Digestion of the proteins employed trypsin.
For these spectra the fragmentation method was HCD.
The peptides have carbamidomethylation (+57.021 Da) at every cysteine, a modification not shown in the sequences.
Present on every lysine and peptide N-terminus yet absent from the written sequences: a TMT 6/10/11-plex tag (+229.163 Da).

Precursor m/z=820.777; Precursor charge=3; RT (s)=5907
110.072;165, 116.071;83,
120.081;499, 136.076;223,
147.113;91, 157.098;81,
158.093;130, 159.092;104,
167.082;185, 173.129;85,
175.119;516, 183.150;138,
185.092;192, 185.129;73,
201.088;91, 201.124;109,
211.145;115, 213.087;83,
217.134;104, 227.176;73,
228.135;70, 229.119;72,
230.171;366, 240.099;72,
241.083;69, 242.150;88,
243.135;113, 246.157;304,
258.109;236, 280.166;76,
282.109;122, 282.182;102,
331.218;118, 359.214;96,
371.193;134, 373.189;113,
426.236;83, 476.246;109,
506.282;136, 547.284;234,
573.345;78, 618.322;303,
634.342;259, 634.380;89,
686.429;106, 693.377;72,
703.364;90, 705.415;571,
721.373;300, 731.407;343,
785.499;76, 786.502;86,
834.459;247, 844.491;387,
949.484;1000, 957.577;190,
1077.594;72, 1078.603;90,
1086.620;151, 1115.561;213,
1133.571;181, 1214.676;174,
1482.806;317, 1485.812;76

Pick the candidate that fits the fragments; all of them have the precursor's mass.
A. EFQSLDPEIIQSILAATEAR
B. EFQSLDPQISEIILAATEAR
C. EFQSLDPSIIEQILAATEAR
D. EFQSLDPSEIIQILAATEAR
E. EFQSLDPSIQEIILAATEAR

EFQSLDPSIQEIILAATEAR, option E. Match counts for b and y ions: 13 for A, 15 for B, 15 for C, 14 for D and 17 for E.

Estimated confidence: very high
Labelled peaks:
120.081,imm. F
157.098,int. PS-28
158.093,y1-17
167.082,int. PS-18
173.129,int. SL-28
175.119,y1
185.092,int. PS
185.129,int. LA
201.088,int. EA
201.124,int. SL
213.087,int. DP
227.176,int. II
229.119,int. LD
230.171,intact tag
240.099,int. QE-18
242.150,int. IQ
243.135,int. EI
246.157,y2
258.109,int. QE
331.218,a1
359.214,b1
371.193,int. IQE
426.236,int. PSIQ
476.246,y4
506.282,b2
547.284,y5
618.322,y6
634.342,b3
693.377,a4
703.364,b4-18
721.373,b4
731.407,y7
834.459,b5
844.491,y8
949.484,b6
957.577,y9
1086.620,y10
1115.561,b8-18
1133.571,b8
1214.676,y11